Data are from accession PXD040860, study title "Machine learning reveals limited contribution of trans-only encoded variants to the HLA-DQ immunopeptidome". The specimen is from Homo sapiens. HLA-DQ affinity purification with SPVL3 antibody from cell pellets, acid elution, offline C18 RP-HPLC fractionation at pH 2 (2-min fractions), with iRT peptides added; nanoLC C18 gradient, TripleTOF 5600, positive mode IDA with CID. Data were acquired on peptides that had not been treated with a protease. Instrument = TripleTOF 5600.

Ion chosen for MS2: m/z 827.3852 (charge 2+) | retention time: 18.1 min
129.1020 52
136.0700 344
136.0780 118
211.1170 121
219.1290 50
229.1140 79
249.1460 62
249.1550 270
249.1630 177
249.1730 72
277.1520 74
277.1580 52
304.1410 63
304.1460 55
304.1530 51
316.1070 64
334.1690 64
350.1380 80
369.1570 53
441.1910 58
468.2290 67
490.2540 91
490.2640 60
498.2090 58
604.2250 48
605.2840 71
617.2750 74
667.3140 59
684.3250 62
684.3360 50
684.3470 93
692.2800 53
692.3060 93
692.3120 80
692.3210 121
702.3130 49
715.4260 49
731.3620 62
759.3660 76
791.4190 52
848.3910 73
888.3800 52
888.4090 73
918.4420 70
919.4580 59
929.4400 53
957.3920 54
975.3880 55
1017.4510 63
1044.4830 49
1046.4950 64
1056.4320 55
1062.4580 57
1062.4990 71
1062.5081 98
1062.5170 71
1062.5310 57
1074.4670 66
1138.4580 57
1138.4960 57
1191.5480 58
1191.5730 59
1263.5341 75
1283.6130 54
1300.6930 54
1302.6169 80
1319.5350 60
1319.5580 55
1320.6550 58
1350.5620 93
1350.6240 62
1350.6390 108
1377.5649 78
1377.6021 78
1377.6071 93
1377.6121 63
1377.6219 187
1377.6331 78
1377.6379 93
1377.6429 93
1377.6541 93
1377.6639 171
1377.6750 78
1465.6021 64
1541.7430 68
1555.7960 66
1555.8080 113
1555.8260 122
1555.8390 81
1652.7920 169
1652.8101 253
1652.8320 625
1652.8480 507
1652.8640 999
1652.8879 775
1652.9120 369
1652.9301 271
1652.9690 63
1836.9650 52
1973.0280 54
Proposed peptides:
* IYGEEGSFSHGSVIDG, probability 0.90
Mods: none | Formula: C72H104N18O27 | Mass error: +14.5 ppm | Intensity explained: 10% | Measured neutral mass: 1652.756 Da | Order not fixed by the main ion series: I1-Y2, G3-E4, G6-S7, F8-S9, H10-G11, S12-V13, I14-G16
Peaks accounted for:
  249.1630 a2
  136.0780 imm. Y
  490.2540 y5
  1377.6021 y14
  617.2750 b12-H2O^2+
  277.1520 b2
  1062.4990 y11
  918.4420 y9
  1350.6240 b13
  919.4580 y9 13C
  1191.5480 y12
  304.1530 y3
  684.3360 y7
  1044.4830 y11-H2O